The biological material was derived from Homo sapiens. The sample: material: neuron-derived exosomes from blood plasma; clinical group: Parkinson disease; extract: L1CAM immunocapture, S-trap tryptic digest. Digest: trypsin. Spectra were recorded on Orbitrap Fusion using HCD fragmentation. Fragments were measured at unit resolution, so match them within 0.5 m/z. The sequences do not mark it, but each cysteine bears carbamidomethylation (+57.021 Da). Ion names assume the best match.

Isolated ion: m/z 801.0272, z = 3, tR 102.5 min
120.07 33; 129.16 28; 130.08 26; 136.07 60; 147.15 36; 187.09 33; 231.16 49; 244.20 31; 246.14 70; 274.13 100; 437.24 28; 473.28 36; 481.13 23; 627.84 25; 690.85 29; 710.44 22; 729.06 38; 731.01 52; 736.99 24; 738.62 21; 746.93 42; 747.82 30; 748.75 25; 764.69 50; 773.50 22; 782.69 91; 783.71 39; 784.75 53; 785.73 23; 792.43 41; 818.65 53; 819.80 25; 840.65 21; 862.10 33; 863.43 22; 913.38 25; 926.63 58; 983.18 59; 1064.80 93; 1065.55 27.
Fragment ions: 147.15 is y1 +K, 690.85 is y11^2, 862.10 is y14^2 +DNI, 926.63 is y15^2 +E, 983.18 is y16^2 +L, 1064.80 is y17^2 +Y, 710.44 is y17^3, 274.13 is b2 +SW, 437.24 is b3 +Y, 129.16 is y1-H2O, 738.62 is y12-H2O^2, 246.14 is y2 or a2, 120.07 is imm F, 136.07 is imm Y
Proposed sequence: SWYLEDNINKFCEN[Deamidated]PDEVK, doubtful, 35%; else SWYLEDNIN[Deamidated]KFCENPDEVK, doubtful, 35%; else SWYLEDN[Deamidated]INKFCENPDEVK, doubtful, 20%